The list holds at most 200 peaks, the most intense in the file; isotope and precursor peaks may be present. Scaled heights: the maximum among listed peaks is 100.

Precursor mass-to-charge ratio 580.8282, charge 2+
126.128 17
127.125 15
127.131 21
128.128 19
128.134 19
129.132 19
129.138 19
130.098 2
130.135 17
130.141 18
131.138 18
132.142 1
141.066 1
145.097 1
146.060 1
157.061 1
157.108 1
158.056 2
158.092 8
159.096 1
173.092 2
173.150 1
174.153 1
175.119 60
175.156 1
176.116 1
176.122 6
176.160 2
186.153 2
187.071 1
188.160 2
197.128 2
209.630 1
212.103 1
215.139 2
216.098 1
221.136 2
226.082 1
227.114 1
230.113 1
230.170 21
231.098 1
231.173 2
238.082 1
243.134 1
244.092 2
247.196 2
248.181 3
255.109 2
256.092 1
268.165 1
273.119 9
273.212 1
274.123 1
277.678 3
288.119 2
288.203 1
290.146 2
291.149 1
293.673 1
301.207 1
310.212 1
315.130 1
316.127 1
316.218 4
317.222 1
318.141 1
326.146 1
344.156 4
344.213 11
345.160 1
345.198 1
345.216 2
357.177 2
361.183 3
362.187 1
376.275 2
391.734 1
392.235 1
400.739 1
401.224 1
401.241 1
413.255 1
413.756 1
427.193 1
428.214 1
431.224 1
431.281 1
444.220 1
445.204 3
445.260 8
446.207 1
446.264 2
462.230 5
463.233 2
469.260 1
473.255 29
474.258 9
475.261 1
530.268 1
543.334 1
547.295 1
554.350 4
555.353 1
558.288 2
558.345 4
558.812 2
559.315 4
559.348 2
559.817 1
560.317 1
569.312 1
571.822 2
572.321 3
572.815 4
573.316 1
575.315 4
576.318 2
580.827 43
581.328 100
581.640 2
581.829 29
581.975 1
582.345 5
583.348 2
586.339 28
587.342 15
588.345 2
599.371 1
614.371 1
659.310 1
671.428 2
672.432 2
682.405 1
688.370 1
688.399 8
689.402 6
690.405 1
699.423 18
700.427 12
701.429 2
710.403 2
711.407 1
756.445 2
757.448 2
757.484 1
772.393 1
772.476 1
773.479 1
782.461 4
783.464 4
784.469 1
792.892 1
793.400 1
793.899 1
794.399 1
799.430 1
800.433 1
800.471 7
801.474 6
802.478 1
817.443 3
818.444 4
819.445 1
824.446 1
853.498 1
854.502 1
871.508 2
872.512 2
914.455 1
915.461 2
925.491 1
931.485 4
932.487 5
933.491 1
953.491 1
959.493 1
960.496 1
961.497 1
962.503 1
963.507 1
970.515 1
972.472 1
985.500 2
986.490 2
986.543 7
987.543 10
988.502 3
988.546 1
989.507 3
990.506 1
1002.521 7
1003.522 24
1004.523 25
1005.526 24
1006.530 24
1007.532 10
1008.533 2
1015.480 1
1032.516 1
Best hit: [TMT6plex]-NELLTADR (near certain, 99%)
Modifications: a TMT 6/10/11-plex tag on the N-terminus; Chemical formula: C46[13C]4H86N13[15N]O17; Precursor mass error: +1.6 ppm; Share of listed intensity explained: 59%; Bonds covered: 7 of 7; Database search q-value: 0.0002; Source protein: FAD-dependent oxidoreductase domain-containing protein 1 homolog (l(2)37Bb, Q9VJ10); Location: 213-220; Residues the ladder does not order: none
Peak annotations: 175.12 = y1; 290.15 = y2; 361.18 = y3; 462.23 = y4; 575.32 = y5; 688.40 = y6; 817.44 = y7; 344.21 = b1; 473.26 = b2; 586.34 = b3; 699.42 = b4; 800.47 = b5; 871.51 = b6; 986.54 = b7; 157.11 = y1-H2O; 158.09 = y1-NH3; 273.12 = y2-NH3; 344.16 = y3-NH3; 444.22 = y4-H2O; 445.20 = y4-NH3; 558.29 = y5-NH3; 799.43 = y7-H2O; 569.31 = b3-NH3; 782.46 = b5-H2O; 853.50 = b6-H2O; 316.22 = a1; 445.26 = a2; 558.35 = a3; 671.43 = a4; 772.48 = a5; 571.82 = precursor-H2O²⁺; 580.83 = precursor²⁺; 145.10 = internal TA-CO; 173.09 = internal TA; 187.07 = internal AD; 197.13 = internal LT-H2O; 215.14 = internal LT; 243.13 = internal EL; 288.12 = internal TAD; 230.17 = whole tag; 126.13 = tag reporter; 127.13 = tag reporter; 127.13 = tag reporter; 128.13 = tag reporter; 128.13 = tag reporter; 129.13 = tag reporter; 129.14 = tag reporter; 130.14 = tag reporter; 130.14 = tag reporter; 131.14 = tag reporter; 132.14 = tag reporter iso1; 159.10 = y1-NH3 iso1; 176.12 = y1 iso1; 231.17 = whole tag iso1; 274.12 = y2-NH3 iso1; 291.15 = y2 iso1; 317.22 = a1 iso1; 345.16 = y3-NH3 iso1; 345.22 = b1 iso1; 362.19 = y3 iso1; 446.21 = y4-NH3 iso1; 446.26 = a2 iso1; 463.23 = y4 iso1; 474.26 = b2 iso1; 475.26 = b2 iso2; 559.35 = a3 iso1; 576.32 = y5 iso1; 587.34 = b3 iso1; 588.35 = b3 iso2; 672.43 = a4 iso1; 689.40 = y6 iso1; 690.41 = y6 iso2; 700.43 = b4 iso1; 701.43 = b4 iso2; 773.48 = a5 iso1; 783.46 = b5-H2O iso1; 784.47 = b5-H2O iso2; 800.43 = y7-H2O iso1; 801.47 = b5 iso1; 802.48 = b5 iso2; 872.51 = b6 iso1

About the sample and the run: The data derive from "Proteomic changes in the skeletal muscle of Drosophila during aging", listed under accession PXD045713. Sample: Drosophila melanogaster. Conditions of this sample: run type: fraction series; strain: w1118; material: thorax (skeletal muscle), male; mixed conditions: age 1 week and 8 weeks; fraction: 9. Digested with trypsin. Fragmentation: HCD; instrument: Orbitrap Fusion.